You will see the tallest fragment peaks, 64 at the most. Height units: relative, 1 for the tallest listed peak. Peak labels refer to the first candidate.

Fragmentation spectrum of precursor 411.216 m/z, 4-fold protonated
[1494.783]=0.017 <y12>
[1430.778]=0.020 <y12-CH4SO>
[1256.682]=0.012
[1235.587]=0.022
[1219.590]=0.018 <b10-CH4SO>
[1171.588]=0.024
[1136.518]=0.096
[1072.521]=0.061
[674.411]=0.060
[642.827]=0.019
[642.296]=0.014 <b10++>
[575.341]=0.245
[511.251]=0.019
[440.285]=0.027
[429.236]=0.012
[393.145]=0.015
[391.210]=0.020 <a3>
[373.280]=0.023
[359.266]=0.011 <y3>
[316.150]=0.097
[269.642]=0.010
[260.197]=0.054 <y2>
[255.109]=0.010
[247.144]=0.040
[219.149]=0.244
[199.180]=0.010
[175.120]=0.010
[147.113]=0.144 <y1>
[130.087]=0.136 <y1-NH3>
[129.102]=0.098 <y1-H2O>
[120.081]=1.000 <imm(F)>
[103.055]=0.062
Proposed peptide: FDRFM[Oxidation]ALRDDVLK
Certainty: fairly high, 90%
Backbone bonds with an ion: 4 of 12 | From protein: Isoleucine--tRNA ligase (ileS, Q45477) | Species: Bacillus subtilis | Stretches of unproven order: D2-D10

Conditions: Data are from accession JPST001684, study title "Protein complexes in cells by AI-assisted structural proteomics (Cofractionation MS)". Taxon: Bacillus subtilis subsp. subtilis str. 168. Sample details: strain: 168. Protein cleavage by trypsin. Mass spectrometer: Q Exactive.